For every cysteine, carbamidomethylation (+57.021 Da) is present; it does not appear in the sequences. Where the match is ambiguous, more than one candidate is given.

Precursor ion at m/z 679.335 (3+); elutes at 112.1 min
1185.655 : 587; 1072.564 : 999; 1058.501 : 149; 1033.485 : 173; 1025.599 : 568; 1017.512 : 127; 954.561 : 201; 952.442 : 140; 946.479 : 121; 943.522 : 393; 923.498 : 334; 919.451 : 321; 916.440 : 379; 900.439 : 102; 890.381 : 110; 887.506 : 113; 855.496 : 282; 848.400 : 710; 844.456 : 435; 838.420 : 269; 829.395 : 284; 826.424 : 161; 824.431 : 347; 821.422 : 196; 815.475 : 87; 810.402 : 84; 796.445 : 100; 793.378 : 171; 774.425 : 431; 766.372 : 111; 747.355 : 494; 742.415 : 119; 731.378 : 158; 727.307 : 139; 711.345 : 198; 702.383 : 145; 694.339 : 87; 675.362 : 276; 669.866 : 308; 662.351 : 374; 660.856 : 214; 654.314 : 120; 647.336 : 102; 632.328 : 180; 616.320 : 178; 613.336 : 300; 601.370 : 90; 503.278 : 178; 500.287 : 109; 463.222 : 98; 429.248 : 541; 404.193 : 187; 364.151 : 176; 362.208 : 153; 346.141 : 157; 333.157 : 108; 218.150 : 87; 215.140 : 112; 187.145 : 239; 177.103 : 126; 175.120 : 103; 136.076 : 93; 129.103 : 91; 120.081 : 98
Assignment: TIFVANLDENATDEEVQK
How sure: fairly confident
Modified residues: none
Chemical formula: C87H138N22O34
Theoretical neutral mass: 2034.9746 Da
Matched intensity: 22%
Backbone bonds with an ion: 8 of 17
Organism: Toxoplasma gondii
Measured neutral mass: 2034.983 Da
Marked peaks: y(4) at 503.278, y(5) at 632.328, y(6) at 747.355, y(7) at 848.400, y(8) at 919.451, y(9) at 1033.485, b(2) at 215.140, b(3) at 362.208, y(1)-H2O at 129.103, y(15)-NH3^2 at 829.395, b(7)-NH3 at 742.415, a(2) at 187.145, immonium F at 120.081

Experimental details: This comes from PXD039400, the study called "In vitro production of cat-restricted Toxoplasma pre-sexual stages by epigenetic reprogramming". The study covers Homo sapiens and Toxoplasma gondii RH. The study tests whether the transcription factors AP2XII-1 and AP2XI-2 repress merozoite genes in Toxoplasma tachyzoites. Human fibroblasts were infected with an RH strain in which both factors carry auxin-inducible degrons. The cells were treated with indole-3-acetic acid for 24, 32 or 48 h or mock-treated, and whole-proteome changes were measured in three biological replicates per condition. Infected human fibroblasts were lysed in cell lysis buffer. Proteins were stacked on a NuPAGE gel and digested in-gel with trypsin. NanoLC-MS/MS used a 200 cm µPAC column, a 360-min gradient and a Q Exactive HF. Recorded for this sample: strain: RH AP2XII-1 mAID / AP2XI-2 mAID; material: infected human foreskin fibroblast cells; genotype: AP2XII-1 and AP2XI-2 conditional double knockdown (auxin-inducible degron); treatment: indole-3-acetic acid (AP2 depletion); time: 48 h; medium: DMEM with 10% fetal bovine serum. For digestion, trypsin was used. Data acquired on Q Exactive HF.